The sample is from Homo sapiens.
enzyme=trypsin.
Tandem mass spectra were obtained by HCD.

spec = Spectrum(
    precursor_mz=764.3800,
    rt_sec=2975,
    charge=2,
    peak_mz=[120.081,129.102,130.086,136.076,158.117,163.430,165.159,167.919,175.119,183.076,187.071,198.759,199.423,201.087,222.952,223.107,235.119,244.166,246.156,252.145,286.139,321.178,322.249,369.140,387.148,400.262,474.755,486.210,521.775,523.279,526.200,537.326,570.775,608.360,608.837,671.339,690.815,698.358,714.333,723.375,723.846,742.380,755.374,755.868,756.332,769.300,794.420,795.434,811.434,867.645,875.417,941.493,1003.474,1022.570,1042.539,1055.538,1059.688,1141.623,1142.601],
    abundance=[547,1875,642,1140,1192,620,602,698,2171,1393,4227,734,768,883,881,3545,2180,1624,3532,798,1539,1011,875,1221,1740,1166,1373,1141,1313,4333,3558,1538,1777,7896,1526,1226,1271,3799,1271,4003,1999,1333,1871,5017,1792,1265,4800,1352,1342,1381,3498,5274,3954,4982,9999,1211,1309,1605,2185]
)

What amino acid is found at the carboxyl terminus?
K, that is, lysine.

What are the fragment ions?
* 244.17 = y2 +PK
* 400.26 = y3 +R
* 537.33 = y4 +H
* 608.36 = y5 +A
* 723.38 = y6 +D
* 794.42 = y7 +A
* 941.49 = y8 +F
* 1042.54 = y9 +T
* 521.78 = y9²⁺
* 1141.62 = y10 +V
* 201.09 = b2 +Q(+0.98)A
* 387.15 = b4 +GE
* 486.21 = b5 +V
* 129.10 = y1-H2O
* 130.09 = y1-NH3
* 183.08 = b2-H2O
* 369.14 = b4-H2O
* 755.37 = prec-H2O²⁺
* 755.87 = prec-NH3²⁺
* 187.07 = internal-GE
* 286.14 = internal-GEV
* 120.08 = immonium F

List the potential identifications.
1) Q(+0.98)AGEVTFADAHRPK - confident

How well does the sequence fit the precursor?
Taking 764.3812 as the calculated m/z, the error equals -1.5 ppm.

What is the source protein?
Serine/arginine-rich splicing factor 5 (SRSF5, Q13243), residues 130 to 143.